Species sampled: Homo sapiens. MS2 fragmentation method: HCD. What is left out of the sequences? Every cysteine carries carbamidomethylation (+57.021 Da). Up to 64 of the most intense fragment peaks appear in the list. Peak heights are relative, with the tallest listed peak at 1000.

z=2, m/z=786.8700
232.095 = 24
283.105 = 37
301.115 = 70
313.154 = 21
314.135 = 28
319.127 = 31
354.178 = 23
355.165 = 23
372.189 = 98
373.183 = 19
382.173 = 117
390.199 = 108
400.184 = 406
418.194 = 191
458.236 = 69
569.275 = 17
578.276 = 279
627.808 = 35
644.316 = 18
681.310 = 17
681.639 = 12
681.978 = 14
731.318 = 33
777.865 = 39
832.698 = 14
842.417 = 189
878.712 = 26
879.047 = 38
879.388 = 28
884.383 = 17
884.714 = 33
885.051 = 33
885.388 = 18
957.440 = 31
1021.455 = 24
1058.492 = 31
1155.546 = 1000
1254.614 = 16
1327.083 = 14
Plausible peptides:
  SGSSVPTDPTWGPER [0.99]
Mods: none
Share of listed intensity explained: 81%
Bond coverage: 8 of 14
From protein: Sal-like protein 2 (SALL2, Q9Y467)
Location: 102-116
Observed mass: 1571.725 Da
What each peak is:
232.095 = 24 "b(3)"
283.105 = 37 "n/a"
301.115 = 70 "b(4)-H2O"
313.154 = 21 "n/a"
314.135 = 28 "PTD internal"
319.127 = 31 "b(4)"
354.178 = 23 "n/a"
355.165 = 23 "n/a"
372.189 = 98 "n/a"
373.183 = 19 "n/a"
382.173 = 117 "n/a"
390.199 = 108 "a(5)"
400.184 = 406 "b(5)-H2O"
418.194 = 191 "b(5)"
458.236 = 69 "y(4)"
569.275 = 17 "y(10)-H2O²⁺"
578.276 = 279 "y(10)²⁺"
627.808 = 35 "y(11)²⁺"
644.316 = 18 "y(5)"
681.310 = 17 "n/a"
681.639 = 12 "n/a"
681.978 = 14 "n/a"
731.318 = 33 "b(8)"
777.865 = 39 "p-H2O²⁺"
832.698 = 14 "n/a"
842.417 = 189 "y(7)"
878.712 = 26 "n/a"
879.047 = 38 "n/a"
879.388 = 28 "n/a"
884.383 = 17 "n/a"
884.714 = 33 "n/a"
885.051 = 33 "n/a"
885.388 = 18 "n/a"
957.440 = 31 "y(8)"
1021.455 = 24 "n/a"
1058.492 = 31 "y(9)"
1155.546 = 1000 "y(10)"
1254.614 = 16 "y(11)"
1327.083 = 14 "n/a"